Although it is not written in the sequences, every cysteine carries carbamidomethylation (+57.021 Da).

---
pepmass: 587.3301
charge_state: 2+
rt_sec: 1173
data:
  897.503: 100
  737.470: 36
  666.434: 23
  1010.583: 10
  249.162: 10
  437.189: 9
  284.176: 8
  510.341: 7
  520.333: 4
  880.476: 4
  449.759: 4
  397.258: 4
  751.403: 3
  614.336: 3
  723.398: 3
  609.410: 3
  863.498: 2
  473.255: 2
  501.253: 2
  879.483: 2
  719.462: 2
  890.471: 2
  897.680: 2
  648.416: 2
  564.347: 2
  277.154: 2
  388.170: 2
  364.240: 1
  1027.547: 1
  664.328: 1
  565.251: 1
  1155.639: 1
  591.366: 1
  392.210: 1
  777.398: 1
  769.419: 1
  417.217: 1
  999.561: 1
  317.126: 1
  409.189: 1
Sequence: YLCAGVILHK
Match confidence: 0.99
Also possible: -
Precursor error: +6.9 ppm | Cleavages seen: 9 of 9 | Neutral mass: 1172.646 Da
Peak labels: a2 (249.162); b2 (277.154); y2 (284.176); int(CAGV) (388.170); y3 (397.258); a3 (409.189); b3 (437.189); y4 (510.341); b5 (565.251); y5 (609.410); y6 (666.434); y7 (737.470); b7 (777.398); y8-NH3 (880.476); b8 (890.471); y8 (897.503); y9 (1010.583); b9 (1027.547)

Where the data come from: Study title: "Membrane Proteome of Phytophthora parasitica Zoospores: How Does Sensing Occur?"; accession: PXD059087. The origin of the sample is Phytophthora nicotianae. Experimental condition: material: zoospore flagella membrane fraction; time: zoospore stage; medium: V8 liquid medium, then 2% water agar for 7 days, zoospores released in water; extract: membrane-enriched (Mem-PER), SDS-PAGE gel band in-gel tryptic digest. Enzyme used for proteolysis: trypsin. The instrument was timsTOF Pro.